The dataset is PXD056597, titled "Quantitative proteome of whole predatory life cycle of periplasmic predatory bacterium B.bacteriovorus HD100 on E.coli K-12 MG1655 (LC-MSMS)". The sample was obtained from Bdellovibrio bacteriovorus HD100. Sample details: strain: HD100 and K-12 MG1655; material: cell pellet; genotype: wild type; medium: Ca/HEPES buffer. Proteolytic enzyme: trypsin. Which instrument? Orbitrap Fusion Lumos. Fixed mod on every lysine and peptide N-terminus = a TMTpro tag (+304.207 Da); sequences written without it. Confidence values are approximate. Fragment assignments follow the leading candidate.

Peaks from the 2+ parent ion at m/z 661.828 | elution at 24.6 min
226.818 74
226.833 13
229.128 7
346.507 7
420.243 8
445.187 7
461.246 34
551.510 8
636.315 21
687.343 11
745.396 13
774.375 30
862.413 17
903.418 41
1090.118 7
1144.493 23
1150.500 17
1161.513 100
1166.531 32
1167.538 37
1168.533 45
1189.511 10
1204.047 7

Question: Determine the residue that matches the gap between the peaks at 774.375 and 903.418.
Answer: The distance between the peaks is 129.043, which fits the residue mass of glutamate (E), 129.043.

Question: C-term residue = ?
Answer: Arginine (R)

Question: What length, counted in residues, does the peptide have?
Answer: 9 residues long.

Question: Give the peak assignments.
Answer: 461.246 = y4+ | 687.343 = y6+ | 774.375 = y7+ | 903.418 = y8+ | 420.243 = b1+ | 636.315 = b3+ | 862.413 = b5+ | 229.128 = y2-NH3+

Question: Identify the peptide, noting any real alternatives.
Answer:
* DESPESQAR - near certain